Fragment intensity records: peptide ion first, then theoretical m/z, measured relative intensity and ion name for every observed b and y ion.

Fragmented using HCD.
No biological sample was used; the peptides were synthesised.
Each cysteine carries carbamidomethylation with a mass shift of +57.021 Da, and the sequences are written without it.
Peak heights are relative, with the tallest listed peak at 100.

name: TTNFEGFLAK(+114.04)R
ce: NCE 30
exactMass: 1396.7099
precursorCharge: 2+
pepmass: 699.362
ms2:
  805.468: 100  # y6
  934.510: 71  # y7
  601.378: 36  # y4
  1081.579: 33  # y8
  488.294: 29  # y3
  748.446: 19  # y5
  317.146: 16  # b3
  1195.622: 13  # y9
  203.103: 12  # b2
  464.214: 12  # b4
  175.119: 10  # y1
  598.315: 10  # y9²⁺
  417.257: 8  # y2
  593.257: 3  # b5

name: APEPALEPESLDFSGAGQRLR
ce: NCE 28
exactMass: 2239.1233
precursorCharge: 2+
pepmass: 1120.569
ms2:
  972.003: 100  # y18²⁺
  991.543: 42  # y9
  766.894: 34  # y14²⁺
  1036.524: 31  # y19²⁺
  1249.595: 21  # b12
  708.356: 18  # b7
  1532.782: 11  # y14
  175.119: 6  # y1
  1085.050: 6  # y20²⁺
  1306.686: 6  # y12
  579.314: 3  # b6
  831.416: 3  # y15²⁺
  887.958: 3  # y16²⁺
  934.452: 3  # b9
  169.097: 2  # b2
  298.140: 2  # b3
  466.230: 2  # b5
  653.847: 2  # y12²⁺
  1106.570: 2  # y10

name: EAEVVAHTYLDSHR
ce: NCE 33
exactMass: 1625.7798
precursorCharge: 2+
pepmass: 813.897
ms2:
  1099.528: 100  # y9
  330.130: 89  # b3
  891.432: 85  # y7
  399.210: 83  # y3
  1028.491: 80  # y8
  175.119: 59  # y1
  1198.596: 51  # y10
  790.384: 45  # y6
  429.198: 42  # b4
  201.087: 25  # b2
  514.749: 20  # y8²⁺
  550.268: 16  # y9²⁺
  599.802: 16  # y10²⁺
  713.857: 13  # y12²⁺
  528.266: 12  # b5
  736.362: 12  # b7
  649.336: 11  # y11²⁺
  1000.473: 11  # b9
  1297.665: 11  # y11
  627.321: 10  # y5
  514.237: 9  # y4

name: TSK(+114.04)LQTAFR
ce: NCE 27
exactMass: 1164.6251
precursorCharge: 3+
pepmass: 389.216
ms2:
  494.272: 100  # y4
  393.224: 52  # y3
  322.187: 39  # y2
  175.119: 28  # y1
  622.331: 27  # y5
  735.415: 19  # y6
  189.087: 15  # b2
  431.225: 13  # b3
  544.309: 9  # b4
  272.658: 7  # b4²⁺
  672.367: 4  # b5